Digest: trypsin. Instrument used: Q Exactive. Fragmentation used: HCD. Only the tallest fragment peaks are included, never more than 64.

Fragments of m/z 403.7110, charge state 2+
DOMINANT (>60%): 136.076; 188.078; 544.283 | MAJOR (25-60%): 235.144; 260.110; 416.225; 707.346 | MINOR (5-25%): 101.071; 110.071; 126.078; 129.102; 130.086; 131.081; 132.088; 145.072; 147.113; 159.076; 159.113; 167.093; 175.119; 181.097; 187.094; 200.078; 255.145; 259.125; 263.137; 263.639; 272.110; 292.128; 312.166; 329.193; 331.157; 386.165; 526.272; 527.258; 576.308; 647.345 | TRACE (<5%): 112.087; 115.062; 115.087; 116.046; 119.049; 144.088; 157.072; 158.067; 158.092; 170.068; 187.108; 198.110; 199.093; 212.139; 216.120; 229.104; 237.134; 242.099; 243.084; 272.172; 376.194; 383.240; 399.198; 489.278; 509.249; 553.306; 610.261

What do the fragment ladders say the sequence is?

The precursor at m/z 403.7110, charge 2+, has a neutral mass of 805.407 Da.

y ladder, read from the C-terminal end, beginning with water plus a proton (19.018):
y1 175.119: +156.101 = R
y2 272.172: +97.053 = P
y3 329.193: +57.021 = G
y4 416.225: +87.032 = S
y5 544.283: +128.058 = Q
y6 707.346: +163.063 = Y
Taking the last y ion from MH+ leaves 99.07 = V

The peptide in the match is VYQSGPR, at 805.408 Da by calculation.

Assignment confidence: confident
Peak annotations:
101.071,Imm-Q
112.087,Imm-R-NH3
136.076,Imm-Y
158.092,y_1-NH3+
175.119,y_1+
235.144,a_2+
255.145,y_2-NH3+
263.137,b_2+
263.639,y_5-H2O++
272.172,y_2+
292.128,internal YQ
312.166,y_3-NH3+
329.193,y_3+
399.198,y_4-NH3+
416.225,y_4+
526.272,y_5-H2O+
527.258,y_5-NH3+
544.283,y_5+
707.346,y_6+